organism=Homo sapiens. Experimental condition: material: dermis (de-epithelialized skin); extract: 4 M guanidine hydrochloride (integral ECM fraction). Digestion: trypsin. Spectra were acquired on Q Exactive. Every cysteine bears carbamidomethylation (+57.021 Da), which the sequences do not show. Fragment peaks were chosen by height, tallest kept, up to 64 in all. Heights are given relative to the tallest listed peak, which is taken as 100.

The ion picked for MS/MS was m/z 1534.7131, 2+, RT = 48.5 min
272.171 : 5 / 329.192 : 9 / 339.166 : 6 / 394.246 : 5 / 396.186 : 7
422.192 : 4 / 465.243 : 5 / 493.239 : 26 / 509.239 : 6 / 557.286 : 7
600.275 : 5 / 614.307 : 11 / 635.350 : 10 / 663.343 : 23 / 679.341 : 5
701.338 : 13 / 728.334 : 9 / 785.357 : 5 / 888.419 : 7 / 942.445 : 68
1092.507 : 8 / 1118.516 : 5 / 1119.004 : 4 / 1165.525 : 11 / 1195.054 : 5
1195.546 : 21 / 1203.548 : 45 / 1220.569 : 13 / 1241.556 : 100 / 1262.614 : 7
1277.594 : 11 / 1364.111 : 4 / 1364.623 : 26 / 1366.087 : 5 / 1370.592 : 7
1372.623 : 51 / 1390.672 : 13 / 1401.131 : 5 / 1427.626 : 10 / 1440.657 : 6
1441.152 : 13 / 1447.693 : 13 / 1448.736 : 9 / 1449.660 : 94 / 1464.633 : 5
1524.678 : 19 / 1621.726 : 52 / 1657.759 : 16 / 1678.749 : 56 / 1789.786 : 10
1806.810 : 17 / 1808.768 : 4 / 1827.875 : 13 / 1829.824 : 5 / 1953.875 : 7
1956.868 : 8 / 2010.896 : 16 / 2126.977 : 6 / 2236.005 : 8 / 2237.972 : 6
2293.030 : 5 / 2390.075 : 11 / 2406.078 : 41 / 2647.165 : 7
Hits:
* GLPGPP[+15.9949]GAP[+15.9949]GPQGFQGPPGEP[+15.9949]GEP[+15.9949]GASGPMGPR [medium, 65%]
* GLP[+15.9949]GPPGAP[+15.9949]GPQGFQGPPGEP[+15.9949]GEP[+15.9949]GASGPMGPR [very low, 5%]
Measured neutral mass: 3067.412 Da
Peaks accounted for, taking the likeliest candidate: 272.171 -> y2+, 329.192 -> y3+, 339.166 -> int. PP[+15.9949]GA, 396.186 -> int. P[+15.9949]GPQ, 493.239 -> int. PGPP[+15.9949]GA, 557.286 -> y5+, 600.275 -> int. P[+15.9949]GPQGF, 614.307 -> y6+, 635.350 -> a8+, 663.343 -> b8+, 701.338 -> y7+, 942.445 -> y10+, 1118.516 -> y23++, 1203.548 -> y25++, 1241.556 -> y13+, 1262.614 -> b14+, 1364.111 -> y29-NH3++, 1370.592 -> y14+, 1372.623 -> y29++, 1390.672 -> b15+, 1401.131 -> y30++, 1427.626 -> y15+, 1440.657 -> y31-H2O++, 1441.152 -> y31-NH3++, 1447.693 -> b16+, 1449.660 -> y31++, 1524.678 -> y16+, 1621.726 -> y17+, 1678.749 -> y18+, 1789.786 -> y19-NH3+, 1806.810 -> y19+, 1827.875 -> b20+, 1953.875 -> y20+, 2010.896 -> y21+, 2126.977 -> b23+, 2236.005 -> y23+, 2293.030 -> y24+, 2406.078 -> y25+, 2647.165 -> y28+